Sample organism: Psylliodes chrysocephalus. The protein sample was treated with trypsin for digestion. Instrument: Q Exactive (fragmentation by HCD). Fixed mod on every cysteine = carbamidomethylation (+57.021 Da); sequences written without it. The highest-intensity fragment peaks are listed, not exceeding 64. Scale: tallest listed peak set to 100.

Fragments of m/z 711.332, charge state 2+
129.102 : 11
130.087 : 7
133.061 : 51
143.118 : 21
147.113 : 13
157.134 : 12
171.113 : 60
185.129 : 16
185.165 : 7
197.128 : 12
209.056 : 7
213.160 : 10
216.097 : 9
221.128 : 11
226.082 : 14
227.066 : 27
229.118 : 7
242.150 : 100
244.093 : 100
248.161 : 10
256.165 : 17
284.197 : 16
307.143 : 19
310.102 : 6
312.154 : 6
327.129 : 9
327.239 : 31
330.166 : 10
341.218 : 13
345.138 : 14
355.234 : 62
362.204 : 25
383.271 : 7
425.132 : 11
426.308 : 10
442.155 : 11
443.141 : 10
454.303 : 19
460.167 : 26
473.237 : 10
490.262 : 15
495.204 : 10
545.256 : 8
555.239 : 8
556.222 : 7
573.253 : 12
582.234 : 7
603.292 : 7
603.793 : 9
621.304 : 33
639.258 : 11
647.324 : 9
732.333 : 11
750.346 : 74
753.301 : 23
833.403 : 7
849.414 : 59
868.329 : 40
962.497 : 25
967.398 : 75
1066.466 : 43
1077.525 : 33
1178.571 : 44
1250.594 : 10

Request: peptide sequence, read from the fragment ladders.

The 2+ precursor at m/z 711.332 corresponds to a neutral mass of 1420.649 Da.

y series from the C-terminal end, starting value H2O + H+ (19.018):
y1 147.113: +128.095 = K
y2 248.161: +101.048 = T
y3 362.204: +114.043 = N
y4 490.262: +128.058 = Q
y5 621.304: +131.042 = M
y6 750.346: +129.042 = E
y7 849.414: +99.068 = V
y8 962.497: +113.083 = L/I
y9 1077.525: +115.028 = D
y10 1178.571: +101.046 = T
How far from the last y ion to MH+? 243.09 = tentatively D + Q, or E + N, or G + W, order unknown

Starting from a proton (1.007), the b series reads from the N-terminus:
b2 244.093: +243.086 = tentatively D + Q, or E + N, or G + W, order unknown
b3 345.138: +101.045 = T
b4 460.167: +115.029 = D
b5 573.253: +113.086 = L/I

Combined: (243.086 Da)TDLVEMQNTK. These steps give only the mass of each gap. Read L as L or I.

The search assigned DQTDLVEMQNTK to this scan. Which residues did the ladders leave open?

DQ accounts for the 243.086 gap (calc. 243.086).
Its calculated mass is 1420.650 Da, and the precursor gives 1420.649.

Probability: 0.99
Fragment annotation: y1 147.11, y2 248.16, y3 362.20, y4 490.26, y5 621.30, y6 750.35, y7 849.41, y8 962.50, y9 1077.53, y10 1178.57, b2 244.09, b3 345.14, b4 460.17, b5 573.25, y1-H2O 129.10, y1-NH3 130.09, y4-NH3 473.24, y5-H2O 603.29, y6-H2O 732.33, b2-H2O 226.08, b2-NH3 227.07, b3-H2O 327.13, b4-H2O 442.16, b4-NH3 443.14, b5-H2O 555.24, b5-NH3 556.22, a2 216.10, a5 545.26, int. LV-CO 185.17, int. LV 213.16, int. DL 229.12, int. TDL-H2O 312.15, int. TDL 330.17